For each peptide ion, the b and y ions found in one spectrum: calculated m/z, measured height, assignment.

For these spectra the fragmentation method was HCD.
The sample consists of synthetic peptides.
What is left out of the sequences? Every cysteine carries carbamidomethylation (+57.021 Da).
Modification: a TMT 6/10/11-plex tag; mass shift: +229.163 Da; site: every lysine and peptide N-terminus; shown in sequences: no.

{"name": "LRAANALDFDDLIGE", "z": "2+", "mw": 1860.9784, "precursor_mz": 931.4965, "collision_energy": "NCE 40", "data": [[1431.743, 110, "b11"], [1316.716, 30, "b10"], [1054.621, 150, "b8"], [939.594, 40, "b7"], [826.510, 50, "b6"], [772.917, 30, "b12++"], [755.473, 40, "b5"], [716.375, 1000, "b11++"], [658.862, 290, "b10++"], [641.430, 10, "b4"], [601.348, 60, "b9++"], [527.814, 840, "b8++"], [499.355, 30, "b2"], [470.301, 120, "b7++"], [343.254, 20, "b1"], [318.166, 20, "y3"], [205.082, 70, "y2"], [148.060, 40, "y1"]]}

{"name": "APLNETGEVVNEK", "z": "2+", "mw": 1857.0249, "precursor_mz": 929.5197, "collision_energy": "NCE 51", "data": [[1041.541, 20, "b8"], [912.499, 20, "b7"], [855.477, 20, "b6"], [754.430, 40, "b5"], [718.430, 40, "y4"], [625.387, 110, "b4"], [619.361, 80, "y3"], [511.344, 130, "b3"], [505.318, 90, "y2"], [398.260, 200, "b2"], [376.276, 260, "y1"], [301.207, 1000, "b1"]]}

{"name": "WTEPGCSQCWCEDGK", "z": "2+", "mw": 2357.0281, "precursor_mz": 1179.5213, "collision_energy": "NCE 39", "data": [[1398.598, 30, "y9"], [1183.507, 80, "y7"], [1175.535, 40, "b8"], [1023.477, 90, "y6"], [960.445, 30, "b6"], [856.855, 30, "y12++"], [837.397, 170, "y5"], [800.414, 40, "b5"], [743.393, 30, "b4"], [677.367, 110, "y4"], [646.340, 530, "b3"], [548.324, 180, "y3"], [517.297, 340, "b2"], [433.297, 1000, "y2"], [416.250, 410, "b1"], [376.276, 210, "y1"]]}

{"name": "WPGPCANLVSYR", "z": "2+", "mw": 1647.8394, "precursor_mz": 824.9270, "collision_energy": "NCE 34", "data": [[1474.735, 10, "b11"], [1233.604, 810, "y11"], [1224.640, 20, "b9"], [1136.552, 80, "y10"], [1125.571, 30, "b8"], [1079.530, 60, "y9"], [1012.487, 40, "b7"], [982.477, 30, "y8"], [898.444, 20, "b6"], [827.407, 20, "b5"], [822.447, 60, "y7"], [751.410, 50, "y6"], [637.367, 30, "y5"], [617.306, 300, "y11++"], [570.324, 60, "b3"], [568.779, 30, "y10++"], [540.269, 110, "y9++"], [524.283, 40, "y4"], [513.302, 20, "b2"], [425.214, 70, "y3"], [416.250, 1000, "b1"], [338.182, 30, "y2"], [175.119, 110, "y1"]]}